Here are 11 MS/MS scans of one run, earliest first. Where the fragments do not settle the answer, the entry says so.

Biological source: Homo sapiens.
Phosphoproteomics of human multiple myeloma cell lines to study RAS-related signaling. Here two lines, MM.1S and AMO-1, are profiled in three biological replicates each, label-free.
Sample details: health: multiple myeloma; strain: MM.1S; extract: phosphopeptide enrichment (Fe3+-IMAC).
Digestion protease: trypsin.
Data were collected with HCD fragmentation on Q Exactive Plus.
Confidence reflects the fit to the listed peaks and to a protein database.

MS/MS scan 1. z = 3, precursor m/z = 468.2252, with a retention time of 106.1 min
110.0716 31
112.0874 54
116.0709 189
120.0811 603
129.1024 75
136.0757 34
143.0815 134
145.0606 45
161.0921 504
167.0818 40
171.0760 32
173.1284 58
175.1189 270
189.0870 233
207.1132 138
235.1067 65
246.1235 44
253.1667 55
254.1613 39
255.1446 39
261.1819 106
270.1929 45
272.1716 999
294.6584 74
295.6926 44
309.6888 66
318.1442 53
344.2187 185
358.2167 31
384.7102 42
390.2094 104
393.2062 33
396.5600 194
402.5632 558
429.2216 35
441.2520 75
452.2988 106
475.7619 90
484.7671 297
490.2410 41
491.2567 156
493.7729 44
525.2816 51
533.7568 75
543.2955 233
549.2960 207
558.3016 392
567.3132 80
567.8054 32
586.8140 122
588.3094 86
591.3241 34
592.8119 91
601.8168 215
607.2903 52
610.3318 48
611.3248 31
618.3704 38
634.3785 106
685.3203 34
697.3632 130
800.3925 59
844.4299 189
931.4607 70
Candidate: TSFSLSRPSS(ph)PR with an M+1 precursor (confidence 0.70); or TSFSLS(ph)RPSSPR with an M+1 precursor (confidence 0.20); or TSFSLSRPS(ph)SPR with an M+1 precursor (confidence 0.05)
Source protein: RNA exonuclease 1 homolog (REXO1, Q8N1G1)
Peak annotations, taking the likeliest candidate: {"112.0874": "imm. R-NH3", "120.0811": "imm. F", "161.0921": "a2", "171.0760": "b2-H2O", "175.1189": "y1", "189.0870": "b2", "207.1132": "int(SF-CO)", "235.1067": "int(SF)", "254.1613": "y2-H2O", "255.1446": "y2-NH3", "272.1716": "y2", "318.1442": "b3-H2O", "384.7102": "y7-H3PO4^2", "390.2094": "b7^2", "441.2520": "y8-H3PO4^2", "484.7671": "y9-H3PO4^2", "490.2410": "y8^2", "525.2816": "y5-H3PO4", "533.7568": "y9^2", "558.3016": "y10-H3PO4^2", "601.8168": "y11-H3PO4^2", "607.2903": "y10^2"}

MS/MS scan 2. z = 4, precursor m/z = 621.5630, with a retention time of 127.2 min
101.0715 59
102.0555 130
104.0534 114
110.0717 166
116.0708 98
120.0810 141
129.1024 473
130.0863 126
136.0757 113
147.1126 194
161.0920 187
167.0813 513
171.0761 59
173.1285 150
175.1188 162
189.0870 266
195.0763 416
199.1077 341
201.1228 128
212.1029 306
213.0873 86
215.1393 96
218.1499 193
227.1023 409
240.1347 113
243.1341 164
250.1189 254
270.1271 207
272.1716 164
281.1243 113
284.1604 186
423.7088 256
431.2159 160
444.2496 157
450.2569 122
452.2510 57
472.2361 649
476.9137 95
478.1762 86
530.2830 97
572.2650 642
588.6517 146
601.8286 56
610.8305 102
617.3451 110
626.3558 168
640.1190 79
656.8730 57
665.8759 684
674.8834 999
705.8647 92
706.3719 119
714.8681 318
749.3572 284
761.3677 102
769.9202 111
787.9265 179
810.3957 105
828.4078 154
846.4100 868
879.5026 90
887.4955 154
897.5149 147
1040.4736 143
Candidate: TSLEVS(ph)PNPEPPEKPVRTPEAK with an M+1 precursor (confidence 0.90)
Mods: phosphorylation on S6
Elemental formula: C105H173N28O39P
Intensity explained: 37%
Source protein: Bridging integrator 2 (BIN2, Q9UBW5)
Peak annotations: {"102.0555": "imm. E", "129.1024": "y1-H2O", "130.0863": "y1-NH3", "147.1126": "y1", "161.0920": "a2", "171.0761": "b2-H2O", "189.0870": "b2", "201.1228": "y2-NH3", "218.1499": "y2", "284.1604": "b3-H2O", "431.2159": "b4", "444.2496": "y4", "450.2569": "y12^3", "452.2510": "int(PPEK)", "530.2830": "b5", "617.3451": "y11-H2O^2", "626.3558": "y11^2", "665.8759": "y12-H2O^2", "674.8834": "y12^2", "787.9265": "y14^2", "810.3957": "b8-H3PO4", "879.5026": "y8-H2O", "897.5149": "y8"}

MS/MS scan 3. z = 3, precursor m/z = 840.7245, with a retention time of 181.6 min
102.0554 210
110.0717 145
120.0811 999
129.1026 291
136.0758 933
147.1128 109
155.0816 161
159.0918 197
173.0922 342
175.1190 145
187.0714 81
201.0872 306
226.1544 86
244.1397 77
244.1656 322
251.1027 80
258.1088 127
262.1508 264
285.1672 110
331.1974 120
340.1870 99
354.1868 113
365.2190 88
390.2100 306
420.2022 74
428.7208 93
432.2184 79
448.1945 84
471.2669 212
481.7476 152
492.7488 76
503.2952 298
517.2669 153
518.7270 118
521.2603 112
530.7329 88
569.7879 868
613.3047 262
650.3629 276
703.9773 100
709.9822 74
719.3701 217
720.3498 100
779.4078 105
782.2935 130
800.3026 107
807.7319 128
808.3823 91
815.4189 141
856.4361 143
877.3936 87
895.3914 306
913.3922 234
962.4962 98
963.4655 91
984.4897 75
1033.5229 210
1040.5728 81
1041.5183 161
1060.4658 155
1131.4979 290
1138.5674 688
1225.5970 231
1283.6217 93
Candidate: RQS(ph)FGGSLFAYSPGGAHGMLSSPK with an M+1 precursor (confidence 0.95)
Mods: phosphorylation on S3
Elemental formula: C108H164N31O35PS
Intensity explained: 66%
Source protein: AT-rich interactive domain-containing protein 3A (ARID3A, Q99856)
Peak annotations: {"110.0717": "imm. H", "120.0811": "imm. F", "129.1026": "y1-H2O", "136.0758": "imm. Y", "147.1128": "y1", "155.0816": "int(PG)", "226.1544": "y2-H2O", "244.1656": "y2", "251.1027": "int(YS)", "285.1672": "b2", "331.1974": "y3", "354.1868": "b3-H3PO4", "420.2022": "int(PGGAH)", "428.7208": "y8^2", "448.1945": "b8-H2O^2", "481.7476": "b9-H3PO4^2", "492.7488": "y10^2", "517.2669": "b10-H3PO4^2", "521.2603": "y11^2", "530.7329": "b9^2", "569.7879": "y12^2", "613.3047": "y13^2", "719.3701": "y7", "782.2935": "b7-H2O", "800.3026": "b7", "807.7319": "precursor-H3PO4^3", "815.4189": "b8-H3PO4", "856.4361": "y8", "913.3922": "b8", "984.4897": "y10", "1033.5229": "b10-H3PO4", "1041.5183": "y11", "1060.4658": "b9", "1131.4979": "b10", "1138.5674": "y12", "1225.5970": "y13", "1283.6217": "b12-H3PO4"}

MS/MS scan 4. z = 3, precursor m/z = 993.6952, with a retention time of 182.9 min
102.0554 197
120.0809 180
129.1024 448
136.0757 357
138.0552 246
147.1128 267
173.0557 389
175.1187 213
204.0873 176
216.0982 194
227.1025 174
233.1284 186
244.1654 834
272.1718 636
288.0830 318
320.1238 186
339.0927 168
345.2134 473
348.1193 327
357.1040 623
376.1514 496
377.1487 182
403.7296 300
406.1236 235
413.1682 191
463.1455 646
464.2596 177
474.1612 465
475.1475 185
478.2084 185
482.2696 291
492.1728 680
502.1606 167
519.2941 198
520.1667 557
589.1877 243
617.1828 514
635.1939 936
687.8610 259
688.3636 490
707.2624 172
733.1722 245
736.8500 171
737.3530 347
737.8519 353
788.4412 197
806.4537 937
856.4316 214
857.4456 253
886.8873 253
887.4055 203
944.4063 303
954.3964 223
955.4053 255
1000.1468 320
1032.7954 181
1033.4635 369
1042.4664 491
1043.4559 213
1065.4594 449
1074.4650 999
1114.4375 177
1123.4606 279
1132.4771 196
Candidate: DGDS(ph)YDPYDFS(ph)DTEEEM(ox)PQVHTPK with an M+1 precursor (confidence 0.70); or DGDS(ph)YDPYDFSDT(ph)EEEM(ox)PQVHTPK with an M+1 precursor (confidence 0.30)
Source protein: DNA replication licensing factor MCM3 (MCM3, P25205)
Peak annotations, taking the likeliest candidate: {"102.0554": "imm. E", "120.0809": "imm. F", "129.1024": "y1-H2O", "136.0757": "imm. Y", "147.1128": "y1", "173.0557": "b2", "233.1284": "y4-NH3^2", "244.1654": "y2", "288.0830": "b3", "345.2134": "y3", "357.1040": "b4-H3PO4", "376.1514": "int(YDP)", "403.7296": "y7^2", "464.2596": "y4-H2O", "482.2696": "y4", "520.1667": "b5-H3PO4", "635.1939": "b6-H3PO4", "733.1722": "b6", "788.4412": "y7-H2O", "806.4537": "y7", "886.8873": "y15-H3PO4^2", "944.4063": "y16-H3PO4^2", "1074.4650": "y18-H3PO4^2", "1123.4606": "y18^2"}

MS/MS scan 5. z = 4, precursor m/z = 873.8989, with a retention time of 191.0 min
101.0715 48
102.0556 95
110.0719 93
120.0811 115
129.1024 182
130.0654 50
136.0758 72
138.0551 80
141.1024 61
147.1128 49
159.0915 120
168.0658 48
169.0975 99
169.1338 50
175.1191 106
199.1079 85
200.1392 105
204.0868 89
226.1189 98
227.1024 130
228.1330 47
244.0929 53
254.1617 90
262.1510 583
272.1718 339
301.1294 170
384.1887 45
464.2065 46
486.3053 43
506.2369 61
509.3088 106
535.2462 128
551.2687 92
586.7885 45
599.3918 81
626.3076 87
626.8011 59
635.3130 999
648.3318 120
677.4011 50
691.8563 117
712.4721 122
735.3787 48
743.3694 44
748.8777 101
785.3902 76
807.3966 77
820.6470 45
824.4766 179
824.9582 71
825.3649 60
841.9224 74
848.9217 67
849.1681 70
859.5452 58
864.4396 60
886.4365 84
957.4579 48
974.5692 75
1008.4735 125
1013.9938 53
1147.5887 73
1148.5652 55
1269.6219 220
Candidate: KKASALLFS(ph)S(ph)DEEDQWNIPASQTHLASDSR with an M+1 precursor (confidence 0.98)
Mods: phosphorylation on S9 and phosphorylation on S10
Elemental formula: C143H225N41O57P2
Intensity explained: 64%
Peak annotations: {"101.0715": "imm. Q", "102.0556": "imm. E", "110.0719": "imm. H", "120.0811": "imm. F", "129.1024": "b2^2", "141.1024": "int(PA-CO)", "159.0915": "imm. W", "169.0975": "int(PA)", "175.1191": "y1", "200.1392": "int(KA)", "228.1330": "int(NI)", "244.0929": "int(DQ)", "262.1510": "y2", "301.1294": "int(WN)", "384.1887": "int(PASQ)", "464.2065": "y4", "486.3053": "b5", "535.2462": "y5", "551.2687": "y10^2", "586.7885": "y11^2", "599.3918": "b6", "626.3076": "y12-H2O^2", "626.8011": "y12-NH3^2", "635.3130": "y12^2", "648.3318": "y6", "691.8563": "y13^2", "712.4721": "b7", "748.8777": "y14^2", "785.3902": "y7", "841.9224": "y15^2", "859.5452": "b8", "886.4365": "y8", "1269.6219": "y12"}

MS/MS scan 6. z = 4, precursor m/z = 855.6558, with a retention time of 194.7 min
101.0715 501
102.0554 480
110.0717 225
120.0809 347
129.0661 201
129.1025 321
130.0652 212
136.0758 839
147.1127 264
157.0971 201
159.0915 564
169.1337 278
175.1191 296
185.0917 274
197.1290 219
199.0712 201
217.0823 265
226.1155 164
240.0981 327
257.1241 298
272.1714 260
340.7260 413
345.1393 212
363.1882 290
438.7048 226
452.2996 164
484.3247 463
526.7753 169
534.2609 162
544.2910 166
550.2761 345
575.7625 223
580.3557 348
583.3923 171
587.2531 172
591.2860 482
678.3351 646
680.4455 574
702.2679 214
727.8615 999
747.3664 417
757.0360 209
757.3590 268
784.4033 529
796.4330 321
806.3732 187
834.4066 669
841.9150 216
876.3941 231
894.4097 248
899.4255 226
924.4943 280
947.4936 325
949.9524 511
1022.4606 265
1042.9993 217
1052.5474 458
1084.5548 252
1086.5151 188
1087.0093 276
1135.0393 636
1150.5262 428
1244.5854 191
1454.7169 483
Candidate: RS(ph)LLQSEQQPSWTDDLPLC(cam)HLSGVGSASNR with an M+1 precursor (confidence 0.99)
Mods: phosphorylation on S2 and carbamidomethylation on C19
Elemental formula: C140H225N44O52PS
Intensity explained: 72%
Source protein: TGF-beta-activated kinase 1 and MAP3K7-binding protein 1 (TAB1, Q15750)
Peak annotations: {"101.0715": "imm. Q", "102.0554": "imm. E", "110.0717": "imm. H", "129.1025": "int(GV-CO)", "157.0971": "int(GV)", "159.0915": "imm. W", "175.1191": "y1", "185.0917": "int(PS)", "199.0712": "int(SE-H2O)", "217.0823": "int(SE)", "257.1241": "int(QQ)", "345.1393": "int(QSE)", "438.7048": "b7-H2O^2", "452.2996": "b4-H3PO4", "526.7753": "b9-H3PO4^2", "534.2609": "y5", "550.2761": "b4", "575.7625": "b9^2", "580.3557": "b5-H3PO4", "591.2860": "y6", "678.3351": "b5", "727.8615": "y14^2", "747.3664": "y8", "757.0360": "y21^3", "784.4033": "y15^2", "796.4330": "b7-H3PO4", "834.4066": "y9", "841.9150": "y16^2", "876.3941": "b7-H2O", "894.4097": "b7", "899.4255": "y17^2", "924.4943": "b8-H3PO4", "947.4936": "y10", "949.9524": "y18^2", "1022.4606": "b8", "1042.9993": "y19^2", "1052.5474": "b9-H3PO4", "1084.5548": "y11", "1086.5151": "y20^2", "1087.0093": "y20^2 iso1", "1135.0393": "y21^2", "1150.5262": "b9", "1244.5854": "y12", "1454.7169": "y14"}

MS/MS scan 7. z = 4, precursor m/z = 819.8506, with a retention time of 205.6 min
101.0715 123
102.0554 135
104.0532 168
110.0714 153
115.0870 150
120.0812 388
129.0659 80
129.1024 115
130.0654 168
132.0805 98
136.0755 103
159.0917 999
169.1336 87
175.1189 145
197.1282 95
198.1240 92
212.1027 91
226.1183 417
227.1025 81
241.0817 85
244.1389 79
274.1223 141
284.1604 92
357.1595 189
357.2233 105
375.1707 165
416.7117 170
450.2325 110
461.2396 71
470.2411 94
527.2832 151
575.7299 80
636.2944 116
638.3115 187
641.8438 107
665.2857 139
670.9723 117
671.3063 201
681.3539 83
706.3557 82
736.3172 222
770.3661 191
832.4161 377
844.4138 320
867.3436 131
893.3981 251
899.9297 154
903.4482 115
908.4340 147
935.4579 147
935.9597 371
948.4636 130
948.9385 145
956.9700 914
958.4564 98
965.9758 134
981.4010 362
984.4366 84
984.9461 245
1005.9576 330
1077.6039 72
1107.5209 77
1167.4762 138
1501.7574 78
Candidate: ANHGPGMAMNWPQFEEWS(ph)ADLNRTLS(ph)R with an M+1 precursor (confidence 0.60); or ANHGPGMAMNWPQFEEWSADLNRT(ph)LS(ph)R with an M+1 precursor (confidence 0.25)
Source protein: Protein kinase C and casein kinase substrate in neurons protein 2 (PACSIN2, Q9UNF0)
Peak annotations, taking the likeliest candidate: {"101.0715": "imm. Q", "102.0554": "imm. E", "104.0532": "imm. M", "110.0714": "imm. H", "120.0812": "imm. F", "159.0917": "imm. W", "175.1189": "y1", "212.1027": "int(GPG)", "244.1389": "y2-H3PO4", "357.1595": "int(PGMA)", "357.2233": "y3-H3PO4", "461.2396": "y7-H2O^2", "470.2411": "y7^2", "575.7299": "b11-NH3^2", "665.2857": "b7", "736.3172": "b8", "893.3981": "y14-H3PO4^2", "981.4010": "b10", "1005.9576": "y16-H3PO4^2", "1107.5209": "y9-H2O", "1167.4762": "b11"}

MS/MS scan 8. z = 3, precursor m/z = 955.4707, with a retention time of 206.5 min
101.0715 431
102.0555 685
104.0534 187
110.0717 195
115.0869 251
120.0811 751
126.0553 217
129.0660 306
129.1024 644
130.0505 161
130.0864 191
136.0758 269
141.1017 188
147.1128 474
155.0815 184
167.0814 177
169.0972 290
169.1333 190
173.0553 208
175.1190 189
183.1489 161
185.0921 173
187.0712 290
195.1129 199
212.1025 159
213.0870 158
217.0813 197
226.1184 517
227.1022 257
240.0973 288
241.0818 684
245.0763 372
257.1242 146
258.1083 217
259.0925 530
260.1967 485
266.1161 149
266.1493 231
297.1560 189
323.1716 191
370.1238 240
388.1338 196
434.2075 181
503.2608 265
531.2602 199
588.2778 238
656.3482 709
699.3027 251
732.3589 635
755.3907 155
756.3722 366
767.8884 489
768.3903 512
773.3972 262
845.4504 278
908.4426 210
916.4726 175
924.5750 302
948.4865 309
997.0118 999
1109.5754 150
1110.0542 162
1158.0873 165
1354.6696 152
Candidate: QGPVS(ph)PGPAPPPSFIMSYKLPMEDLK with an M+1 precursor (confidence 0.90)
Mods: phosphorylation on S5
Elemental formula: C128H200N29O39PS2
Intensity explained: 42%
Source protein: Lysine-specific demethylase 5A (KDM5A, P29375)
Peak annotations: {"101.0715": "a1", "102.0555": "imm. E", "104.0534": "imm. M", "120.0811": "imm. F", "129.1024": "y1-H2O", "130.0864": "y1-NH3", "136.0758": "imm. Y", "147.1128": "y1", "226.1184": "int(GPA)", "260.1967": "y2", "266.1161": "b3-NH3", "266.1493": "int(PAP)", "323.1716": "int(PGPA)", "732.3589": "y6", "773.3972": "b9-H3PO4", "845.4504": "y7", "948.4865": "y16^2", "997.0118": "y17^2", "1109.5754": "y20^2", "1158.0873": "y21^2", "1354.6696": "y11"}

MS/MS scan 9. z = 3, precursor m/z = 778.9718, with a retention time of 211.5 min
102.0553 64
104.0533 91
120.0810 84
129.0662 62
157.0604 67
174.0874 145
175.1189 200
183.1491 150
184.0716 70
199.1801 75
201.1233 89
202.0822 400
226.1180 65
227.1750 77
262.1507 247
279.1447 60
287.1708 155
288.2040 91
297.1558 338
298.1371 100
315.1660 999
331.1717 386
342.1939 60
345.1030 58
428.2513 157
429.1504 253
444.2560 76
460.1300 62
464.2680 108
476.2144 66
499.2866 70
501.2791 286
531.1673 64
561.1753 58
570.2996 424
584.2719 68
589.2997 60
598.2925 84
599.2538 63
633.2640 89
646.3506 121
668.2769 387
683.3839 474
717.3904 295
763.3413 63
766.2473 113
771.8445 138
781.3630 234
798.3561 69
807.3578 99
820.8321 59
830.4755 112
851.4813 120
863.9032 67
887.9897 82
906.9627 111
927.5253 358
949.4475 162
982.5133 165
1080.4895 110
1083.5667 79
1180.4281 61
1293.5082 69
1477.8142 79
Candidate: NSLLAGGDDDTMS(ph)VIS(ph)GIS(ph)SR (confidence 0.75); or NSLLAGGDDDT(ph)MSVIS(ph)GIS(ph)SR (confidence 0.10); or NSLLAGGDDDTMS(ph)VIS(ph)GISS(ph)R (confidence 0.10)
Source protein: Cohesin subunit SA-2 (STAG2, Q8N3U4)
Peak annotations, taking the likeliest candidate: {"104.0533": "imm. M", "129.0662": "int(AG)", "174.0874": "a2", "175.1189": "y1", "184.0716": "b2-H2O", "199.1801": "int(LL-CO)", "201.1233": "int(SL)", "202.0822": "b2", "227.1750": "int(LL)", "262.1507": "y2", "287.1708": "a3", "297.1558": "b3-H2O", "298.1371": "b3-NH3", "315.1660": "b3", "331.1717": "y3-H3PO4", "345.1030": "int(GGDD)", "428.2513": "b4", "429.1504": "y3", "444.2560": "y4-H3PO4", "499.2866": "b5", "501.2791": "y5-H3PO4", "599.2538": "y5", "668.2769": "y6-H3PO4", "766.2473": "y6", "781.3630": "y7-H3PO4"}

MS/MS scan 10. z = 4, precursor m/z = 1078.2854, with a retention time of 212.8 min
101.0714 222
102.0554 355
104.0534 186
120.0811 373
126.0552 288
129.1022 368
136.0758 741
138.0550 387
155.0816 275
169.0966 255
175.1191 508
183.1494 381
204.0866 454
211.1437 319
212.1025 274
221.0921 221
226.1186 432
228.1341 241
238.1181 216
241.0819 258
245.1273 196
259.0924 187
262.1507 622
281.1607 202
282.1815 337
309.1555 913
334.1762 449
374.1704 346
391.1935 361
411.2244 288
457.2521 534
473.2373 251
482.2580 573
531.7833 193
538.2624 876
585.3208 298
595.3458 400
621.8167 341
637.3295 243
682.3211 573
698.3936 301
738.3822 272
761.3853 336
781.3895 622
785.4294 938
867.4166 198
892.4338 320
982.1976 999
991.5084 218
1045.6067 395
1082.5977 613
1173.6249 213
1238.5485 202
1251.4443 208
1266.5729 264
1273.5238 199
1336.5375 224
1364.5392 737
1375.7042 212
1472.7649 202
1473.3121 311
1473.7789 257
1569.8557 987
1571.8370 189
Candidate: RSDSM(ox)T(ph)FLGC(cam)IPPNPFEVPLAEAIPLADQPHLLQPNAR with an M+2 precursor (confidence 0.35); or RSDS(ph)M(ox)TFLGC(cam)IPPNPFEVPLAEAIPLADQPHLLQPNAR with an M+2 precursor (confidence 0.30); or RS(ph)DSM(ox)TFLGC(cam)IPPNPFEVPLAEAIPLADQPHLLQPNAR with an M+2 precursor (confidence 0.20)
Source protein: E3 ubiquitin-protein ligase UBR5 (UBR5, O95071)
Peak annotations, taking the likeliest candidate: {"101.0714": "imm. Q", "102.0554": "imm. E", "104.0534": "imm. M", "120.0811": "imm. F", "175.1191": "y1", "282.1815": "int(PLA)", "309.1555": "int(PPN)", "374.1704": "int(PFE)", "411.2244": "int(PLAE)", "457.2521": "y4", "473.2373": "int(PFEV)", "482.2580": "int(PLAEA)", "595.3458": "int(PLAEAI)", "682.3211": "b12-H3PO4^2", "698.3936": "y6", "785.4294": "y14^2", "982.1976": "y27^3", "1045.6067": "y9", "1082.5977": "y20^2", "1251.4443": "b10", "1266.5729": "b11-H3PO4", "1336.5375": "a11", "1364.5392": "b11", "1569.8557": "y14"}

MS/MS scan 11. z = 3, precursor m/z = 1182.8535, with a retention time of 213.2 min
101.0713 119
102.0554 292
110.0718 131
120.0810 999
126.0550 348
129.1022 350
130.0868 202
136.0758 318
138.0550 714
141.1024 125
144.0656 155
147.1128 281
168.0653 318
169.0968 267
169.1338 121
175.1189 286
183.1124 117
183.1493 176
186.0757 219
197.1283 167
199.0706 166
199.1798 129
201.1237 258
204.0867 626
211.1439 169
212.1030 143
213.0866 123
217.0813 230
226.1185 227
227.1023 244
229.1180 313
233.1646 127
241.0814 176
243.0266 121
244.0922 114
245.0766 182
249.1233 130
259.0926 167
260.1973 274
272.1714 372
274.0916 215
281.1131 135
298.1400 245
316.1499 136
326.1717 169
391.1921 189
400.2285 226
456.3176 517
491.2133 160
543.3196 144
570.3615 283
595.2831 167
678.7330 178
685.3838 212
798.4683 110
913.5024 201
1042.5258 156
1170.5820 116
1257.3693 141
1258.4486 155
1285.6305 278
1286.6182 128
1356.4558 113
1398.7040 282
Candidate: TGGGGGAS(ph)GSDEDEVSEVESFILDQEDLDNPVLK with an M+1 precursor (confidence 0.45); or TGGGGGASGS(ph)DEDEVSEVESFILDQEDLDNPVLK with an M+1 precursor (confidence 0.20); or T(ph)GGGGGASGSDEDEVSEVESFILDQEDLDNPVLK with an M+1 precursor (confidence 0.20)
Source protein: Ankyrin repeat and KH domain-containing protein 1 (ANKHD1, Q8IWZ3)
Peak annotations, taking the likeliest candidate: {"101.0713": "imm. Q", "102.0554": "imm. E", "120.0810": "imm. F", "129.1022": "y1-H2O", "130.0868": "y1-NH3", "147.1128": "y1", "260.1973": "y2", "298.1400": "int(EVS-H2O)", "316.1499": "int(EVS)", "456.3176": "y4", "570.3615": "y5", "685.3838": "y6", "798.4683": "y7", "913.5024": "y8", "1042.5258": "y9", "1170.5820": "y10", "1257.3693": "b14", "1285.6305": "y11", "1356.4558": "b15", "1398.7040": "y12"}